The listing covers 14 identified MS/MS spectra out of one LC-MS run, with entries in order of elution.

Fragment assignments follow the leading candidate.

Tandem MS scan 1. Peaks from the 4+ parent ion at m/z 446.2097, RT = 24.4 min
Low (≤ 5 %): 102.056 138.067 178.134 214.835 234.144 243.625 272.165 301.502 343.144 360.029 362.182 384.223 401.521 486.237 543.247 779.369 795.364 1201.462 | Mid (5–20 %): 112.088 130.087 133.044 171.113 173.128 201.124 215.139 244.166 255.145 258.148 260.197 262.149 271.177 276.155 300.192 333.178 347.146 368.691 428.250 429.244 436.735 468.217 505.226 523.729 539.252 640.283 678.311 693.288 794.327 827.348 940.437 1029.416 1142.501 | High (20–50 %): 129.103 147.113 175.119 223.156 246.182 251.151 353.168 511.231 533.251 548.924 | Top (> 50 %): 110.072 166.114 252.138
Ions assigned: 175.119 = y(1) +R, 166.114 = y(2)^2+ +R, 252.138 = y(4)^2+ +GD, 353.168 = y(6)^2+ +SD, 523.729 = y(9)^2+ +PED, 401.521 = y(10)^3+ +R, 468.217 = y(12)^3+ +AE, 511.231 = y(13)^3+ +E, 548.924 = y(14)^3+ +L, 251.151 = b(2) +HL, 368.691 = b(6)^2+, 539.252 = b(9)^2+ +PED, 640.283 = b(11)^2+ +SD, 243.625 = y(4)-17^2+, 1029.416 = y(9)-17, 362.182 = b(3)-18, 223.156 = a(2), 102.056 = Imm-E, 110.072 = Imm-H, 112.088 = Imm-R-17
Best candidate: HLEAERPEDSDGDRR 99%
Theoretical neutral mass: 1780.8089 Da
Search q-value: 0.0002

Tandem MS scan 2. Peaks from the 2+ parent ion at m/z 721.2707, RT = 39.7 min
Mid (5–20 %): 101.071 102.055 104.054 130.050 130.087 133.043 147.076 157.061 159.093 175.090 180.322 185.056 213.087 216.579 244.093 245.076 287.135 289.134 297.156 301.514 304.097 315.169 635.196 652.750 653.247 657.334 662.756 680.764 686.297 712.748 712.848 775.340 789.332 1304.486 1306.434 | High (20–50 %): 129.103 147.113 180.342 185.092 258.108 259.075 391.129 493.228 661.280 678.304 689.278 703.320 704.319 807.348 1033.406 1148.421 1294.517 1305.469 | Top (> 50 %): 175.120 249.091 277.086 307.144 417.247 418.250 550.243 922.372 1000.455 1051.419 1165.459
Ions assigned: 147.113 = y(1) +K, 307.144 = y(2) +C[Carbamidomethyl], 493.228 = y(3) +W, 550.243 = y(4) +G, 678.304 = y(5) +Q, 807.348 = y(6) +E, 922.372 = y(7) +D, 1051.419 = y(8) +E, 1165.459 = y(9) +N, 277.086 = b(2) +M[Oxidation]E, 391.129 = b(3) +N, 635.196 = b(5) +ED, 129.103 = y(1)-18, 130.087 = y(1)-17, 289.134 = y(2)-18, 661.280 = y(5)-17, 789.332 = y(6)-18, 1033.406 = y(8)-18, 1148.421 = y(9)-17, 213.087 = b(2)-64, 259.075 = b(2)-18, 249.091 = a(2), 689.278 = parent-64^2+, 244.093 = EN internal, 245.076 = ED internal, 258.108 = EQ internal, 101.071 = Imm-Q, 102.055 = Imm-E, 104.054 = Imm-M, 133.043 = Imm-C(cam), 159.093 = Imm-W
Best candidate: M[Oxidation]ENEDEQGWC[Carbamidomethyl]K 99%
Theoretical neutral mass: 1440.5286 Da
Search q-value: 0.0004

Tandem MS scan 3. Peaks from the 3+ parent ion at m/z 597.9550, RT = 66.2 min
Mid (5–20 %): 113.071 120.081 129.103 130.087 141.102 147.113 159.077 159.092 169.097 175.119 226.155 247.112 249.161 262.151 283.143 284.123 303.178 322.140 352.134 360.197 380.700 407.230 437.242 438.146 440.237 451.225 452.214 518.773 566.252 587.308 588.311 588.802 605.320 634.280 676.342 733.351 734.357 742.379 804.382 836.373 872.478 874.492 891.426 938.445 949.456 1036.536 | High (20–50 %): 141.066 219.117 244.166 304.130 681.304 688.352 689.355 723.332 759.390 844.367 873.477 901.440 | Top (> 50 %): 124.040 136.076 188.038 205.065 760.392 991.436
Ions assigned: 175.119 = y(1) +R, 262.151 = y(2) +S, 634.280 = y(5) +QED, 733.351 = y(6) +V, 804.382 = y(7) +A, 901.440 = y(8) +P, 451.225 = y(8)^2+, 723.332 = b(8), 891.426 = b(10) +PA
Best candidate: SPSPAPADPAPAVQEDSR 90%
Theoretical neutral mass: 1790.8435 Da
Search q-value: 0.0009

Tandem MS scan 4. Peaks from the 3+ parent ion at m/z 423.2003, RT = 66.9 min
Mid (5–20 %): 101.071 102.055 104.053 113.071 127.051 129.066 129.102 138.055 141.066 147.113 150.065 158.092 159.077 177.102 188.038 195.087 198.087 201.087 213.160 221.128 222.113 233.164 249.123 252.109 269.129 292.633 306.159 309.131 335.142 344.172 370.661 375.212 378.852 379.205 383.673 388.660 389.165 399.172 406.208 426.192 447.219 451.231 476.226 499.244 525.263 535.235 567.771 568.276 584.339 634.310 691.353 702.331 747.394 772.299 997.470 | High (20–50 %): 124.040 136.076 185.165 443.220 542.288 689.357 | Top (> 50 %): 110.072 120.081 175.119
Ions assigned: 175.119 = y(1) +R, 451.231 = y(3) +FE, 702.331 = y(5) +NH, 525.263 = y(8)^2+ +YAL, 158.092 = y(1)-17, 102.055 = Imm-E, 104.053 = Imm-M, 110.072 = Imm-H, 120.081 = Imm-F, 136.076 = Imm-Y
Best candidate: AM[Oxidation]YALNHFER 90%
Theoretical neutral mass: 1266.5815 Da
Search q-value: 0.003

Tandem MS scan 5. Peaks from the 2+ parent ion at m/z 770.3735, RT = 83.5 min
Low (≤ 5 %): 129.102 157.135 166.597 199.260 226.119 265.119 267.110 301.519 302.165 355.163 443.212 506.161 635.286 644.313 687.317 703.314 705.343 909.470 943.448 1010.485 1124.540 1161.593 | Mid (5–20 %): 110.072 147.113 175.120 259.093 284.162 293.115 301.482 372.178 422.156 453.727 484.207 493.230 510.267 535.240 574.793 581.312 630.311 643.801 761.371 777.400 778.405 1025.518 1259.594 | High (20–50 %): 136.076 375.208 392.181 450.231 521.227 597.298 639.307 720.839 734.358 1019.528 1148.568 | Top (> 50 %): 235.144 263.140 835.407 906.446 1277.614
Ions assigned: 175.120 = y(1) +R, 450.231 = y(4) +SST, 597.298 = y(5) +F, 734.358 = y(6) +H, 835.407 = y(7) +T, 906.446 = y(8) +A, 453.727 = y(8)^2+, 1019.528 = y(9) +I, 510.267 = y(9)^2+, 1148.568 = y(10) +E, 574.793 = y(10)^2+, 1277.614 = y(11) +E, 639.307 = y(11)^2+, 720.839 = y(12)^2+ +Y, 263.140 = b(2) +VY, 392.181 = b(3) +E, 521.227 = b(4) +E, 705.343 = b(6) +IA, 943.448 = b(8) +TH, 1259.594 = y(11)-18, 630.311 = y(11)-18^2+, 235.144 = a(2), 493.230 = a(4), 761.371 = parent-18^2+, 259.093 = EE internal, 265.119 = YE-28 internal, 293.115 = YE internal, 372.178 = EEI internal, 422.156 = YEE internal, 443.212 = EEIA internal, 535.240 = YEEI internal, 110.072 = Imm-H, 136.076 = Imm-Y
Best candidate: VYEEIATHFSSTR 99%
Theoretical neutral mass: 1538.7365 Da
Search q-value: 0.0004

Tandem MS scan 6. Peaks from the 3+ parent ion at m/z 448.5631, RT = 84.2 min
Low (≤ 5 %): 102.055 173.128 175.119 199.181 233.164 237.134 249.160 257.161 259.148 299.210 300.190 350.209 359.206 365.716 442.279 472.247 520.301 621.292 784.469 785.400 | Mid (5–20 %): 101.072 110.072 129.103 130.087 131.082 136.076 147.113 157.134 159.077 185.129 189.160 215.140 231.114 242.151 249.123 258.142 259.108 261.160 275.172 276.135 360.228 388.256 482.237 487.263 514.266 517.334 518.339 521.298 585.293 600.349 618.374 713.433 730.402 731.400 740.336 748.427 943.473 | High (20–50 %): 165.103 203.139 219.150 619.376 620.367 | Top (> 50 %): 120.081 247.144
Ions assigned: 175.119 = y(1) +R, 514.266 = y(4) +AHM, 585.293 = y(5) +A, 785.400 = y(7) +SI, 943.473 = y(9) +SA, 472.247 = y(9)^2+, 159.077 = b(2) +SA, 131.082 = a(2), 102.055 = Imm-E, 110.072 = Imm-H
Best candidate: SAEISASIAAHMR 90%
Theoretical neutral mass: 1342.6663 Da
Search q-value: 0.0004

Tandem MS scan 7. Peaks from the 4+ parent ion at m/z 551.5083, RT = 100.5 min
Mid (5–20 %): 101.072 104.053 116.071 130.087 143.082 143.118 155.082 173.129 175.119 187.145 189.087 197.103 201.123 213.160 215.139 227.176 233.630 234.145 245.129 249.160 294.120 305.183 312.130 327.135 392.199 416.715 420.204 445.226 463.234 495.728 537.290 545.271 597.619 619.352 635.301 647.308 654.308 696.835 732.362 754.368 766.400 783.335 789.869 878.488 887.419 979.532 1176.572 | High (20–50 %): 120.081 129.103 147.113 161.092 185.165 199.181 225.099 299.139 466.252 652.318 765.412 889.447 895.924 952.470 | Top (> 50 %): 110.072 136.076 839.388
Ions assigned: 147.113 = y(1) +K, 234.145 = y(2) +S, 305.183 = y(3) +A, 635.301 = y(6) +SQD, 839.388 = y(8) +GF, 952.470 = y(9) +I, 545.271 = y(10)^2+ +H, 1176.572 = y(11) +S, 654.308 = y(12)^2+ +M, 754.368 = y(14)^2+ +SL, 895.924 = y(17)^2+ +PGE, 597.619 = y(17)^3+, 189.087 = b(2) +TS, 783.335 = b(8), 129.103 = y(1)-18, 130.087 = y(1)-17, 887.419 = y(17)-17^2+, 161.092 = a(2), 294.120 = SSH-18 internal, 312.130 = SSH internal, 101.072 = Imm-Q, 104.053 = Imm-M, 110.072 = Imm-H, 120.081 = Imm-F
Best candidate: TSSHPGESLMSHIGFSQDASK 99%
Theoretical neutral mass: 2202.0011 Da
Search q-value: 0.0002

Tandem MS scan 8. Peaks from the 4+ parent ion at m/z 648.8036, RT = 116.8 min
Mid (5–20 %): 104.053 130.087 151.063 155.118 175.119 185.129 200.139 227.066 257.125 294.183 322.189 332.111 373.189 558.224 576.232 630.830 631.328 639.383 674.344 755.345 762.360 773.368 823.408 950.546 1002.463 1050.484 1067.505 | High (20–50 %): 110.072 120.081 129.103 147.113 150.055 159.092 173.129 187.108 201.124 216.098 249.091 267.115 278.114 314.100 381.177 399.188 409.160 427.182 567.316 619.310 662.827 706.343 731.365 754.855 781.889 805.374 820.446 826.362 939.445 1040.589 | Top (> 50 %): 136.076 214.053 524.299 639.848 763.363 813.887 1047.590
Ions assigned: 147.113 = y(1) +K, 826.362 = y(7), 939.445 = y(8) +I, 1067.505 = y(9) +Q, 619.310 = y(11)^2+ +GI, 662.827 = y(12)^2+ +S, 706.343 = y(13)^2+ +S, 763.363 = y(14)^2+ +N, 813.887 = y(15)^2+ +T, 332.111 = b(3) +EDS, 576.232 = b(5) +IM, 129.103 = y(1)-18, 130.087 = y(1)-17, 762.360 = y(7)-64, 1050.484 = y(9)-17, 630.830 = y(12)-64^2+, 674.344 = y(13)-64^2+, 731.365 = y(14)-64^2+, 754.855 = y(14)-17^2+, 781.889 = y(15)-64^2+, 805.374 = y(15)-17^2+, 227.066 = b(2)-18, 314.100 = b(3)-18, 427.182 = b(4)-18, 558.224 = b(5)-18, 104.053 = Imm-M, 110.072 = Imm-H, 136.076 = Imm-Y, 631.328 = y(12)-64^2+ iso1
Best candidate: EDSIMYNITNSSGIQIGSHNHM[Oxidation]K 98%
Theoretical neutral mass: 2591.1744 Da
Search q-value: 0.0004

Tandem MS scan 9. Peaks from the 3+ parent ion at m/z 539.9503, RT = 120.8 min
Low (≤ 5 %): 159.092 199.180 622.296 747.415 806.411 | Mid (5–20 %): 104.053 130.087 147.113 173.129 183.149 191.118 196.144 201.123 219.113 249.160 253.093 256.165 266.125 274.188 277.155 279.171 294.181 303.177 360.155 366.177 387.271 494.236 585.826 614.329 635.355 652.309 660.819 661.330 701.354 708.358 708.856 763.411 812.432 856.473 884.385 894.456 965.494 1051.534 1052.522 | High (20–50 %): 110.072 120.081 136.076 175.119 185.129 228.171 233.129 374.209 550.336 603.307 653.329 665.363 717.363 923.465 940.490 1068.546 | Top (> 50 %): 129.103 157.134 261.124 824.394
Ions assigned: 175.119 = y(1) +R, 274.188 = y(2) +V, 387.271 = y(3) +I, 550.336 = y(4) +Y, 665.363 = y(5) +D, 812.432 = y(6) +F, 940.490 = y(7) +Q, 1068.546 = y(8) +Q, 603.307 = y(9)^2+ +H, 660.819 = y(10)^2+ +D, 717.363 = y(11)^2+ +L, 185.129 = b(2) +AI, 806.411 = b(7), 923.465 = y(7)-17, 652.309 = y(10)-17^2+, 708.358 = y(11)-18^2+, 708.856 = y(11)-17^2+, 661.330 = b(6)-17, 157.134 = a(2), 249.160 = YI-28 internal, 253.093 = DH internal, 266.125 = HQ internal, 277.155 = YI internal, 366.177 = LDH internal, 494.236 = LDHQ internal, 110.072 = Imm-H, 120.081 = Imm-F, 136.076 = Imm-Y
Best candidate: AILDHQQFDYIVR 99%
Theoretical neutral mass: 1616.8311 Da
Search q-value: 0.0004

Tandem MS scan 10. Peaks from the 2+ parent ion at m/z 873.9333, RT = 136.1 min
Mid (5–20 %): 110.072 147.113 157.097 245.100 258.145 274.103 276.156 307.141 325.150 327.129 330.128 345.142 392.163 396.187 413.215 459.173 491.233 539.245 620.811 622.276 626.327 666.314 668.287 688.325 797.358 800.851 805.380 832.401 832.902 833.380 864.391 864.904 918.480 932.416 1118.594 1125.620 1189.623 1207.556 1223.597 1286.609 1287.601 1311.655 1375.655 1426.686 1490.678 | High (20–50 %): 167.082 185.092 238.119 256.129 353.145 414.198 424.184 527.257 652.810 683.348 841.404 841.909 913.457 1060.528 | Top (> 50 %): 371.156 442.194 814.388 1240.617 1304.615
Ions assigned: 147.113 = y(1) +K, 805.380 = y(7), 918.480 = y(8) +L, 1118.594 = y(10) +SL, 1189.623 = y(11) +A, 330.128 = b(3) +DVD, 459.173 = b(4) +E, 110.072 = Imm-H
Best candidate: DVDEVASLLHTSVM[Oxidation]SK 90%
Theoretical neutral mass: 1745.8506 Da
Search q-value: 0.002

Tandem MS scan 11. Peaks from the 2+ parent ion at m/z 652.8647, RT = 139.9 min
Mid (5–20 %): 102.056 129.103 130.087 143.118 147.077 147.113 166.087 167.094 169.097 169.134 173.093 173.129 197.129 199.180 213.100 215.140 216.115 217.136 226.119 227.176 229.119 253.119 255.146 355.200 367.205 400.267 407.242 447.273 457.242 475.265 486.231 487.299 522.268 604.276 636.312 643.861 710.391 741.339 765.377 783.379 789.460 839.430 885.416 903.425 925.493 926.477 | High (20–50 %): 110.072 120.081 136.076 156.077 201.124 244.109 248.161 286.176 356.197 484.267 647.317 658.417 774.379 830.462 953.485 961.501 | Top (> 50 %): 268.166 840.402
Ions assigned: 147.113 = y(1) +K, 248.161 = y(2) +T, 658.417 = y(6), 830.462 = y(8) +GD, 484.267 = y(9)^2+ +H, 475.265 = b(4), 647.317 = b(6) +GD, 129.103 = y(1)-18, 130.087 = y(1)-17, 926.477 = b(9)-18, 197.129 = a(2), 447.273 = a(4), 643.861 = parent-18^2+, 110.072 = Imm-H
Best candidate: [Gln->pyro-Glu]-QILHGDPLSLTK 90%
Theoretical neutral mass: 1303.7136 Da
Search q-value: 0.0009

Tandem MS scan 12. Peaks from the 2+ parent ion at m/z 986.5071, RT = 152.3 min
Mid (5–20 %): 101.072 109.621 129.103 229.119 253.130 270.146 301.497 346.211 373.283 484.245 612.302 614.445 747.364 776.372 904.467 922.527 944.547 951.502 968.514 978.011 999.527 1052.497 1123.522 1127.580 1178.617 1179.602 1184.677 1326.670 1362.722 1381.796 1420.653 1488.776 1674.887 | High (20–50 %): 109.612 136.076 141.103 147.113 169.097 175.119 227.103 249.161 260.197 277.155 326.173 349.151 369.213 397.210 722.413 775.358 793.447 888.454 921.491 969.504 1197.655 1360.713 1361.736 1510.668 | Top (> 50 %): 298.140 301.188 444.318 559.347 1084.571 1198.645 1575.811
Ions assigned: 147.113 = y(1) +K, 260.197 = y(2) +L, 373.283 = y(3) +I, 444.318 = y(4) +A, 559.347 = y(5) +D, 722.413 = y(6) +Y, 793.447 = y(7) +A, 1084.571 = y(9) +YQ, 1197.655 = y(10) +I, 1360.713 = y(11) +Y, 1488.776 = y(12) +Q, 1575.811 = y(13) +S, 1674.887 = y(14) +V, 169.097 = b(2) +AP, 298.140 = b(3) +E, 397.210 = b(4) +V, 484.245 = b(5) +S, 612.302 = b(6) +Q, 775.358 = b(7) +Y, 888.454 = b(8) +I, 129.103 = y(1)-18, 141.103 = a(2), 270.146 = a(3), 369.213 = a(4), 747.364 = a(7), 227.103 = PE internal, 229.119 = EV internal, 249.161 = YI-28 internal, 277.155 = YI internal, 326.173 = PEV internal, 101.072 = Imm-Q, 136.076 = Imm-Y
Best candidate: APEVSQYIYQAYDAILK 99%
Theoretical neutral mass: 1970.9989 Da
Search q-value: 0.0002

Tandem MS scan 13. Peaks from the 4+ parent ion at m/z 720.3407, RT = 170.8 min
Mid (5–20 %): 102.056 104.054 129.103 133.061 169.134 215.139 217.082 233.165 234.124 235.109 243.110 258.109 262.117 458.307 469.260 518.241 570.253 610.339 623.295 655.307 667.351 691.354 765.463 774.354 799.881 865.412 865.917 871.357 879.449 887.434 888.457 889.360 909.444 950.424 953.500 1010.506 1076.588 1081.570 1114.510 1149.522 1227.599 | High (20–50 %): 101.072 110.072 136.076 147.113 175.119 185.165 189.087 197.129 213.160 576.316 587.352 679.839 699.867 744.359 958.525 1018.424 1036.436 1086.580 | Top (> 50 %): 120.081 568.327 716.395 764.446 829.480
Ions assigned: 147.113 = y(1) +K, 518.241 = y(4) +HM[Oxidation]S, 774.354 = y(6) +QQ, 887.434 = y(7) +L, 623.295 = y(10)^2+ +TEQ, 679.839 = y(11)^2+ +L, 744.359 = y(12)^2+ +E, 865.412 = y(14)^2+ +NQ, 217.082 = b(2) +DT, 889.360 = b(8), 1036.436 = b(9) +F, 1149.522 = b(10) +L, 129.103 = y(1)-18, 1227.599 = y(10)-18, 799.881 = y(13)-17^2+, 871.357 = b(8)-18, 1018.424 = b(9)-18, 189.087 = a(2), 101.072 = Imm-Q, 102.056 = Imm-E, 104.054 = Imm-M, 110.072 = Imm-H, 120.081 = Imm-F, 865.917 = y(14)^2+ iso1
Best candidate: DTFSHVDSFLNQELTEQLQQHM[Oxidation]SK 90%
Theoretical neutral mass: 2877.3239 Da
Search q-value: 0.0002

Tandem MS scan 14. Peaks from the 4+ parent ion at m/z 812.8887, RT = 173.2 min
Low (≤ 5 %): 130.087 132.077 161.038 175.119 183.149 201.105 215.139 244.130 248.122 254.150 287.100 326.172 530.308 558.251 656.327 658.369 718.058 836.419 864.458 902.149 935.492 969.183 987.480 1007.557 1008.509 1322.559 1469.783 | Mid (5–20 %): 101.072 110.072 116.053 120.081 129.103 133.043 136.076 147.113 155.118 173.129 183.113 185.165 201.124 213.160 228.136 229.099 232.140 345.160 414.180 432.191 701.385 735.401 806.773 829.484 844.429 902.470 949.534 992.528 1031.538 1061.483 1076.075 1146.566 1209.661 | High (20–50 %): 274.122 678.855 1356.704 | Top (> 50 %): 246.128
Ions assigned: 175.119 = y(1) +R, 232.140 = y(2) +G, 530.308 = y(5) +GQL, 658.369 = y(6) +Q, 844.429 = y(8) +GE, 1061.483 = y(10) +GC[Carbamidomethyl], 1322.559 = y(12) +TC[Carbamidomethyl], 213.160 = b(2) +IV, 836.419 = b(8), 935.492 = b(9) +V, 185.165 = a(2), 101.072 = Imm-Q, 110.072 = Imm-H, 120.081 = Imm-F, 133.043 = Imm-C(cam)
Best candidate: IVSGNDHLVMLTVDGDLFTC[Carbamidomethyl]GC[Carbamidomethyl]GEQGQLGR 90%
Theoretical neutral mass: 3247.5060 Da
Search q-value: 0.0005
Probably co-isolated: C[Carbamidomethyl]IASLNGDPAVHGFIVQLPLDSDKPINTEK, charge 4, m/z 812.92; its peaks: 147.113 = y(1), 274.122 = b(2), 345.160 = b(3), 432.191 = b(4), 701.385 = y(6), 829.484 = y(7), 1031.538 = y(9), 1146.566 = y(10), 1356.704 = y(12), 1469.783 = y(13)

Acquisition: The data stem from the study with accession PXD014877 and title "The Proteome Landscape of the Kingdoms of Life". Recorded for this sample: organism: Gallus gallus; fraction: high-pH fraction 7. The digestion used trypsin. Note that the data were acquired on Q Exactive with HCD fragmentation.